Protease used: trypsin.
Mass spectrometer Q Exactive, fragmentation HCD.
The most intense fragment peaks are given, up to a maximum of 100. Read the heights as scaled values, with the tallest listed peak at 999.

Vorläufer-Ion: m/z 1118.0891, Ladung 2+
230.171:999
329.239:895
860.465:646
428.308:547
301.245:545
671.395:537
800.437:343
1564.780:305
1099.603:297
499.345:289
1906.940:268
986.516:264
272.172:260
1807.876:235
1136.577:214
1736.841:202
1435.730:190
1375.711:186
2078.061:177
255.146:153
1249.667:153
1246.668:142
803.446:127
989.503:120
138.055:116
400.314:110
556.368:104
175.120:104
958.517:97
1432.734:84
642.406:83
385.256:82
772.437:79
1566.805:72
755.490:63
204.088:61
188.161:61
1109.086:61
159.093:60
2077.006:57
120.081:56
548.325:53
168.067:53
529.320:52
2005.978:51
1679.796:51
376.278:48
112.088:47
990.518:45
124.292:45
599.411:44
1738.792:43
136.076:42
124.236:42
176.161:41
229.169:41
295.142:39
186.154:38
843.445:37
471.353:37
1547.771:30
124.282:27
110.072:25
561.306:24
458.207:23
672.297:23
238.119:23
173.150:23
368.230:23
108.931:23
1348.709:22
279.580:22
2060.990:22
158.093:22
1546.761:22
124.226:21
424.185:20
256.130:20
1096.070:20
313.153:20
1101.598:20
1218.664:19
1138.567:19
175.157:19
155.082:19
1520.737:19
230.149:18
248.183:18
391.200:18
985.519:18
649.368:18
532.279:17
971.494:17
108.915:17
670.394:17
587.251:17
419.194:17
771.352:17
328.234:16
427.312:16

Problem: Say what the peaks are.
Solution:
175.120 y(1)+ +R
272.172 y(2)+ +P
385.256 y(3)+ +I
548.325 y(4)+ +Y
649.368 y(5)+ +T
803.446 y(7)+ +PG
860.465 y(8)+ +G
989.503 y(9)+ +E
1136.577 y(10)+ +F
1249.667 y(11)+ +L
1435.730 y(12)+ +W
1564.780 y(13)+ +E
1679.796 y(14)+ +D
1736.841 y(15)+ +G
1807.876 y(16)+ +A
1906.940 y(17)+ +V
329.239 b(1)+ +(tmt)-V
428.308 b(2)+ +V
499.345 b(3)+ +A
556.368 b(4)+ +G
671.395 b(5)+ +D
800.437 b(6)+ +E
986.516 b(7)+ +W
1099.603 b(8)+ +L
1246.668 b(9)+ +F
1375.711 b(10)+ +E
1432.734 b(11)+ +G
158.093 y(1)-NH3+
255.146 y(2)-NH3+
368.230 y(3)-NH3+
843.445 y(8)-NH3+
971.494 y(9)-H2O+
1546.761 y(13)-H2O+
301.245 a(1)+
400.314 a(2)+
471.353 a(3)+
772.437 a(6)+
958.517 a(7)+
1109.086 precursor-H2O++
155.082 int GP
238.119 int PGT-H2O
256.130 int PGT
313.153 int GPGT
419.194 int PGTY
532.279 int PGTYI
112.088 Imm-R-NH3
120.081 Imm-F
136.076 Imm-Y
159.093 Imm-W
230.171 cleaved tag
1547.771 y(13)-H2O+ M+1

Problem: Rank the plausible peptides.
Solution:
  (tmt)-VVAGDEWLFEGPGTYIPR (prob. 99%)